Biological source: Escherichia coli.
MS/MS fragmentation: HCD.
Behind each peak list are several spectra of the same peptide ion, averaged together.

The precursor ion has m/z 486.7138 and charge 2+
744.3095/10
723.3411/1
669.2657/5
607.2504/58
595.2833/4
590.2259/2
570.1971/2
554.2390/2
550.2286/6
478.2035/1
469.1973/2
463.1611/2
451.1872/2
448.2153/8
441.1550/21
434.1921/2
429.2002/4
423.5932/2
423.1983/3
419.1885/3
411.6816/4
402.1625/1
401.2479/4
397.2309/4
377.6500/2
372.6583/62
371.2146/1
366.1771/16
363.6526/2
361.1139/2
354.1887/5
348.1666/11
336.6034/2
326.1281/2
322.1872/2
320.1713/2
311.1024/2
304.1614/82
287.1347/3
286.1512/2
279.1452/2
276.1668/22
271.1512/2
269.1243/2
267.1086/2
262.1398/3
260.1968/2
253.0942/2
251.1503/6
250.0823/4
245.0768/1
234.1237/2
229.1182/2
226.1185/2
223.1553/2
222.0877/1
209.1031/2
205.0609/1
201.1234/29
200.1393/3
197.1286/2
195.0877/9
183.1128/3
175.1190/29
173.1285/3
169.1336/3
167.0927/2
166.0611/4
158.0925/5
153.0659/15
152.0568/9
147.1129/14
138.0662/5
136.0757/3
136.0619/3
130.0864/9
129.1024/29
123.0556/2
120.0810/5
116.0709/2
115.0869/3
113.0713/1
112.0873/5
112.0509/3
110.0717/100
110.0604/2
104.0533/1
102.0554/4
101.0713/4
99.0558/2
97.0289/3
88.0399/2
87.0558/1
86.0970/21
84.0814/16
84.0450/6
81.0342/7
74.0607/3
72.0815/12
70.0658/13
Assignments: immonium E-H2O 84.0450; immonium L/I 86.0970; a1 88.0399; immonium E 102.0554; immonium M 104.0533; immonium H 110.0717; immonium R-NH3 112.0873; y1-NH3 158.0925; int. HG-CO 167.0927; y1 175.1190; int. HG 195.0877; a2 201.1234; int. LH-CO 223.1553; b2 229.1182; int. DE 245.0768; int. LH 251.1503; y2-H2O 286.1512; y2-NH3 287.1347; y2 304.1614; b6-H2O^2 326.1281; b3-H2O 348.1666; y6-H2O^2 363.6526; b3 366.1771; y6^2 372.6583; y3-NH3 402.1625; y3 419.1885; b4 423.1983; y7^2 429.2002; int. HGMD 441.1550; precursor-NH3^2 478.2035; y4 550.2286; b5 554.2390; y5-NH3 590.2259; y5 607.2504; b6 669.2657; y6 744.3095
Candidate peptides:
* DLHGMDER (99%)
Mods: none; Share of listed intensity explained: 64%; Bond coverage: 7 of 7; Protein: NADH-quinone oxidoreductase subunit C/D (nuoC, P33599); Position in protein: 72-79